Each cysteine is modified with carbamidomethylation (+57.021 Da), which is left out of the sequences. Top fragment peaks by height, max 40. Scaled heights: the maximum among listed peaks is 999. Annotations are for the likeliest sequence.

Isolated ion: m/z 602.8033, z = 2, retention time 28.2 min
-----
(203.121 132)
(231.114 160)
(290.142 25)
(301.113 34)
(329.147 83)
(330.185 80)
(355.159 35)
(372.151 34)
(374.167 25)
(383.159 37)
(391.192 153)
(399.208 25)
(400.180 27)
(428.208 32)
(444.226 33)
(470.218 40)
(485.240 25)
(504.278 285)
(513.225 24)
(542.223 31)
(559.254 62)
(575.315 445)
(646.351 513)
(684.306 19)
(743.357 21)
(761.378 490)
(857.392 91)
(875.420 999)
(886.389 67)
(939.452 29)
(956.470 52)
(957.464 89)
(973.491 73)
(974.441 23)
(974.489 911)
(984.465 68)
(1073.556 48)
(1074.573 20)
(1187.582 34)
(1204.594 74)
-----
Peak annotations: 875.420 [y8] | 974.489 [y9] | 646.351 [y6] | 761.378 [y7] | 575.315 [y5] | 504.278 [y4] | 231.114 [b2] | 391.192 [y3] | 203.121 [a2] | 957.464 [y9-NH3] | 329.147 [internal VND] | 330.185 [b3] | 1204.594 [parent] | 559.254 [b5] | 956.470 [y9-H2O] | 1073.556 [y10] | 372.151 [internal NDAA] | 301.113 [internal NDA] | 444.226 [b4] | 542.223 [b5-NH3] | 400.180 [internal VNDA] | 374.167 [y3-NH3] | 290.142 [y2] | 684.306 [b7-NH3]
Peptide candidates:
1. MVVNDAALTDR	firm, 99%
PTMs: none
Calculated monoisotopic mass: 1203.5918 Da
Mass error: +0.2 ppm
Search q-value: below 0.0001
Protein's organism: Caulobacter vibrioides
Measured neutral mass: 1203.592 Da

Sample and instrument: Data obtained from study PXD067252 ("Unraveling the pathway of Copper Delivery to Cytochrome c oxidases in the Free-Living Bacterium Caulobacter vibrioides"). Sample organism: Caulobacter vibrioides NA1000. The digest was prepared with trypsin. The spectra were recorded on timsTOF Pro.